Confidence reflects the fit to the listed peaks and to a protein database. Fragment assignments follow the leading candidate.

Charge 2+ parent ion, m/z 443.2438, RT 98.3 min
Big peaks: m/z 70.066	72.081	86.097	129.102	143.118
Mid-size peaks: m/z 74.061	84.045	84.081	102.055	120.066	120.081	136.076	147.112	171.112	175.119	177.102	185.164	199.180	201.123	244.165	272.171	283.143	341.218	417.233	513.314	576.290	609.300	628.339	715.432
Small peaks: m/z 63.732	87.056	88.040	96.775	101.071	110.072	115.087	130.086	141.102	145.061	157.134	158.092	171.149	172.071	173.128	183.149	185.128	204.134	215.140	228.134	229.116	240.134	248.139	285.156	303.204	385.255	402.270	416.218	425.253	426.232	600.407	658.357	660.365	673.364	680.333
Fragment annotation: [(70.066, "imm. P"), (84.045, "imm. Q-NH3"), (86.097, "imm. L/I"), (88.040, "imm. D"), (101.071, "imm. Q"), (145.061, "b2"), (158.092, "y1-NH3"), (175.119, "y1"), (240.134, "b3-H2O"), (272.171, "y2"), (385.255, "y3"), (513.314, "y4"), (628.339, "y5")]
Interpretation: SGLDQLPR (probable, 90%)
Modifications: none
Theoretical neutral mass: 884.4716 Da
Mass error: +1.7 ppm
Matched intensity: 34%
Bonds covered: 6 of 7
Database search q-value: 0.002
Cleavage: one end was not made by the enzyme

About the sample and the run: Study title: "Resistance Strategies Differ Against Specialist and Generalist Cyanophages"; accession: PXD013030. Conditions of this sample: organism: Synechococcus; treatment: cyanophage infection. Proteolysis was carried out with trypsin. Fragmentation: HCD; instrument: Q Exactive.